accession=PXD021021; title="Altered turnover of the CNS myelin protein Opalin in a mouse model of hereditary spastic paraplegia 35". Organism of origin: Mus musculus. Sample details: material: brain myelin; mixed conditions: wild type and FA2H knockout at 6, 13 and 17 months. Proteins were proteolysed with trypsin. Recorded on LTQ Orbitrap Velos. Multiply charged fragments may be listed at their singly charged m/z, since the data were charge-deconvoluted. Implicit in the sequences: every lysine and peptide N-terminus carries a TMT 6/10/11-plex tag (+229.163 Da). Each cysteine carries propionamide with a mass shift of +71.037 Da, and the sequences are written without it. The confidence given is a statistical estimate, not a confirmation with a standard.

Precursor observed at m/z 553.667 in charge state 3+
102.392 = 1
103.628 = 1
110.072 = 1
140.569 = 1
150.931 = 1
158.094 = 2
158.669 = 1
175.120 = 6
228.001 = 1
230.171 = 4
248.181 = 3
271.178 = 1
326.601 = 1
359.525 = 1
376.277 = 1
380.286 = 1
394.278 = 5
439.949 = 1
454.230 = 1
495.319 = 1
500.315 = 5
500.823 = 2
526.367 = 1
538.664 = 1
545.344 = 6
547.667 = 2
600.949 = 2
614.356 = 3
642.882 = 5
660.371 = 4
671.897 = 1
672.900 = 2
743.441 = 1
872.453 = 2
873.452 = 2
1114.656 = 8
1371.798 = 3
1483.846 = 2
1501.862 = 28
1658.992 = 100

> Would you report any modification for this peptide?
None to report.

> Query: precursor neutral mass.
1657.979 Da, obtained as 3 × (m/z − 1.00728).

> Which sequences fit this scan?
SLKPDDLGSLR
Match probability: 99%

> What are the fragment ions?
parent at 1658.992, b6 at 1114.656, y5 at 545.344, y1 at 175.120, b5 2+ at 500.315, b3 2+ at 394.278, b8 2+ at 642.882, whole tag at 230.171, y6 at 660.371, b9 at 1371.798, parent-H2O 3+ at 547.667, y8 13C at 873.452, y8 at 872.453, y1-NH3 at 158.094, y2-NH3 at 271.178, y10 2+ at 671.897

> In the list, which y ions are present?
y1, y5, y6, y8 and y10.

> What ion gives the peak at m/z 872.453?
The m/z 872.453 peak is y8, meaning the last 8 residues (PDDLGSLR), charge 1+.